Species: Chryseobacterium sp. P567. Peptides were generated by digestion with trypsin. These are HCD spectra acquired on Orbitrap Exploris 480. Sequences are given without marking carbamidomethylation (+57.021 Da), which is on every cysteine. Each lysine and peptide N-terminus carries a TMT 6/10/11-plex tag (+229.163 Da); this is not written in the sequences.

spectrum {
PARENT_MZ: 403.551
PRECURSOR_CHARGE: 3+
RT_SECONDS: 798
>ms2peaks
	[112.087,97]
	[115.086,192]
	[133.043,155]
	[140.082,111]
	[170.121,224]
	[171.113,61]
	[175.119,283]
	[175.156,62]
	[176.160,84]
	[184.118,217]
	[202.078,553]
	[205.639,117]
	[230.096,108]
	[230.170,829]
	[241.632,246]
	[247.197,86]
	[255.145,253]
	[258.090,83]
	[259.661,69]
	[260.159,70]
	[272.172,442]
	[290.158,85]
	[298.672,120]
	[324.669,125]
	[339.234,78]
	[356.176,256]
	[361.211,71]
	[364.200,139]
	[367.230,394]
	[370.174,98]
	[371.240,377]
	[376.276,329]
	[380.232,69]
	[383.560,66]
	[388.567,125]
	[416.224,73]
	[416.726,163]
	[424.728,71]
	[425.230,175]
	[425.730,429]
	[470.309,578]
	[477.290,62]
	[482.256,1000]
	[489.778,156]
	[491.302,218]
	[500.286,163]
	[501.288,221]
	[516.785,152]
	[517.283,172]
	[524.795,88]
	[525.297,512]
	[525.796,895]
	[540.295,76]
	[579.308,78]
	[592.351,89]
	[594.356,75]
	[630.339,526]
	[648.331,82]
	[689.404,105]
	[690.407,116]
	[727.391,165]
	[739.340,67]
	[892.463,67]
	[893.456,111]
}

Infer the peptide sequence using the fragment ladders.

Taking the precursor at m/z 403.551 with its charge of 3+, we get a neutral mass of 1207.631 Da.

For the y series, read from the C-terminus and start from water plus a proton (19.018):
y1 175.119: +156.101 = R
y2 272.172: +97.053 = P
y3 371.240: +99.068 = V
y4 470.309: +99.069 = V
y5 630.339: +160.030 = C(+57.02)
y6 727.391: +97.052 = P
Step from the final y ion to the whole peptide (MH+): 481.25 = a mass that would fit D + H, after taking off the terminal +229.16

From the N-terminus, the b series, with one proton (1.007) as its origin:
b1 367.230: +366.223 = H with the terminal +229.16
b2 482.256: +115.026 = D
b3 579.308: +97.052 = P
b4 739.340: +160.032 = C(+57.02)

The peptide HDPCVVPR is the match, with a theoretical mass of 1207.633 Da.

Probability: 99%
Peak assignments:
b2+	482.26
tag ion	230.17
y4+	470.31
y5+	630.34
y2+	272.17
b1+	367.23
y3+	371.24
y1+	175.12
y2-NH3+	255.15
b2++	241.63
b1++	184.12
y6+	727.39
imm C(cam)	133.04
y6++	364.20
b4++	370.17
imm R-NH3	112.09
b3++	290.16
a1+	339.23
b3+	579.31
b4+	739.34